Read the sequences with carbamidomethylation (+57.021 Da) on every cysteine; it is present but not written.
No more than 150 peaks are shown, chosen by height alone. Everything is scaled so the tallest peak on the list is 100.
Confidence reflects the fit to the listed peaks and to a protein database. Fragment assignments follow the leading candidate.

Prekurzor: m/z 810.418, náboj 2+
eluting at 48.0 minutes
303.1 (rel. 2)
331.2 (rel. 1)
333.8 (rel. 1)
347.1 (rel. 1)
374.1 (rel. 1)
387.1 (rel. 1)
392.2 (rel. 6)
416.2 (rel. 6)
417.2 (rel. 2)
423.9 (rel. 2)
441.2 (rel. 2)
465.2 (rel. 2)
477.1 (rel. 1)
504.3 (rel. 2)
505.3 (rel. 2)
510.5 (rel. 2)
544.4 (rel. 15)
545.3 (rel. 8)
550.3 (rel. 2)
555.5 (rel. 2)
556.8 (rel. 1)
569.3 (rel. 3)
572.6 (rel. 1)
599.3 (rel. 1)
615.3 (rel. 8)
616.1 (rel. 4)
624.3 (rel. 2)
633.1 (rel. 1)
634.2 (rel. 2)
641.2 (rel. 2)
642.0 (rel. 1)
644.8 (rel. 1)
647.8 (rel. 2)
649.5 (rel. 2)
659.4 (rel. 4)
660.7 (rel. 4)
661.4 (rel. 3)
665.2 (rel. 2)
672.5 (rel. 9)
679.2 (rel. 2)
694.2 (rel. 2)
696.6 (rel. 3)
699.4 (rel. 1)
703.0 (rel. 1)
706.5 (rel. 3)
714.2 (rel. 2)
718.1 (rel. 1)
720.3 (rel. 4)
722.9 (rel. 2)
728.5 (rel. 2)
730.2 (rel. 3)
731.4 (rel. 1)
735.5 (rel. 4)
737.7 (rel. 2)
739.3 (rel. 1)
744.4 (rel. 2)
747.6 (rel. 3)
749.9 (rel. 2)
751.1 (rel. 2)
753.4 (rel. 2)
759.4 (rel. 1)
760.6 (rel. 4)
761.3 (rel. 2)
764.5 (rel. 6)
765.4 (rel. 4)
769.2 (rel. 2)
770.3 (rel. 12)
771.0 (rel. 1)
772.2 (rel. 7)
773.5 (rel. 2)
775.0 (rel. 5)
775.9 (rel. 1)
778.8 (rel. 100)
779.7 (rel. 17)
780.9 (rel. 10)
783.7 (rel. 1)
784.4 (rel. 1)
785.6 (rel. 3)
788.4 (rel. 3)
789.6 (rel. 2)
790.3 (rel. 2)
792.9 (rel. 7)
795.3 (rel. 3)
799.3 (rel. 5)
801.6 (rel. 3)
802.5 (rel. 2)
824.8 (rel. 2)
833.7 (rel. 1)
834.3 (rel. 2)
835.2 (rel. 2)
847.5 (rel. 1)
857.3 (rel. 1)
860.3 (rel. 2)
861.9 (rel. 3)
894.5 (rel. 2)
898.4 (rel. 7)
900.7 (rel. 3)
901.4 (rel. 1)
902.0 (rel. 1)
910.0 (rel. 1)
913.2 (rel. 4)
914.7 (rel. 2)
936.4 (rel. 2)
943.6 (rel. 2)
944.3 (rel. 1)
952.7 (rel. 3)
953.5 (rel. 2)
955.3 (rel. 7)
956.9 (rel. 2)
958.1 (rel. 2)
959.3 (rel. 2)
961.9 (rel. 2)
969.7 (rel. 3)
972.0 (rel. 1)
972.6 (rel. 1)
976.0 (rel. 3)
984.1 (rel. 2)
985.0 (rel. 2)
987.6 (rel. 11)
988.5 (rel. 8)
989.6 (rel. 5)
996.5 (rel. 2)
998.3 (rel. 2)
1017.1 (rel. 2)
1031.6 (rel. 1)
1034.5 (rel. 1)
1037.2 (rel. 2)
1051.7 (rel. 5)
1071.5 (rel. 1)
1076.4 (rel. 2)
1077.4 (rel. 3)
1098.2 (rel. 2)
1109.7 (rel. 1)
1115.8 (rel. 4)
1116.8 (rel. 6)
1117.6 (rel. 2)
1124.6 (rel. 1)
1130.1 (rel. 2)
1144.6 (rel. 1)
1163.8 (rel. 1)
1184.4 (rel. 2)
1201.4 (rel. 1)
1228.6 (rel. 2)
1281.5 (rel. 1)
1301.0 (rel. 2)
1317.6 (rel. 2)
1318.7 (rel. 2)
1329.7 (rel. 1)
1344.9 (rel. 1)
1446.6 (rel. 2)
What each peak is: y3 +LQR at 416.2, y4 +K at 544.4, y5 +D at 659.4, y8 +SQL at 987.6, y11++ +DLQ at 672.5, b3 +M(ox)ED at 392.2, b4 +L at 505.3, b6 +QS at 720.3, b5-H2O at 615.3, y3 isotope at 417.2, y8 isotope at 988.5
Interpretation: M(ox)EDLQSQLDKLQR (0.99)
Modified residues: oxidation on M1
Chemical formula: C66H114N20O25S
Calculated mass: 1618.7985 Da
Explained intensity: 14%
Bonds covered: 8 of 12

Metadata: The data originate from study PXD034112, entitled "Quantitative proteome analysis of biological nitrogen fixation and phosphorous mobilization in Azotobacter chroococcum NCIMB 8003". Conditions of this sample: organism: Azotobacter chroococcum; strain: NCIMB 8003; material: cells. Digestion enzyme: trypsin. Fragmentation: CID; instrument: Orbitrap Fusion. The fragment scans are low resolution (about ±0.5 m/z).